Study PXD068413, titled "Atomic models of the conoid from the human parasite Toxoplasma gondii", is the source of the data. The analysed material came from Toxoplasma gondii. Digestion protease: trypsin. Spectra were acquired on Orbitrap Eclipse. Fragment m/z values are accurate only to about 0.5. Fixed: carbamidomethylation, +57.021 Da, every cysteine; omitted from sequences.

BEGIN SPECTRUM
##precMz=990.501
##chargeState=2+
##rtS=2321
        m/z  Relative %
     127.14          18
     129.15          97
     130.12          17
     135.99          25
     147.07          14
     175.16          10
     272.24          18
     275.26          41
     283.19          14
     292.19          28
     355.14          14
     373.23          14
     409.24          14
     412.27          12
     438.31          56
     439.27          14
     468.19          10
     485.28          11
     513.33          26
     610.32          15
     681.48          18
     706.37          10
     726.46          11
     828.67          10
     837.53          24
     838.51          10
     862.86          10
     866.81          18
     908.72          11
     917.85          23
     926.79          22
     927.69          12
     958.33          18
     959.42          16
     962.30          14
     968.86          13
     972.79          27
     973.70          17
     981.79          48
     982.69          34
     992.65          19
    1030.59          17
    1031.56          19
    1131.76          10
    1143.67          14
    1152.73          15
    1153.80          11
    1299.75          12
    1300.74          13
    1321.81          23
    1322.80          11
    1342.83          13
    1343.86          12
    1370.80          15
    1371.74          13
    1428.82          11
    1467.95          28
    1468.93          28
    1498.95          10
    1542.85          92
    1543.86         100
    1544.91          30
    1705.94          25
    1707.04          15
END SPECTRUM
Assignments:
147.07: y1+
275.26: y2+
438.31: y3+
828.67: y7+
1143.67: y10+
1467.95: y13+
962.30: y17++
283.19: b3+
412.27: b4+
513.33: b5+
837.53: b8+
1152.73: b11+
1542.85: b15+
1705.94: b16+
129.15: y1-H2O+
127.14: a2+
485.28: a5+
1342.83: a13+
610.32: y5+ or b6+
681.48: y6+ or b7+
1299.75: y11+ or b12+
1370.80: y12+ or b13+
981.79: precursor-H2O++
439.27: y3+ M+1
838.51: b8+ M+1
1153.80: b11+ M+1
1468.93: y13+ M+1
1543.86: b15+ M+1
1707.04: b16+ M+1
Proposed peptide: GPQETPARPFAFAGDYKK
Confidence: 99%
Formula: C91H134N24O26 | Calculated monoisotopic mass: 1978.9901 Da | Cleavages seen: 9 of 17 | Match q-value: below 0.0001 | Source protein: Transmembrane protein (TGME49_313080, A0A125YIQ9) | Residues the ladder does not order: P2-Q3, P6-R8, P9-A11, F12-D15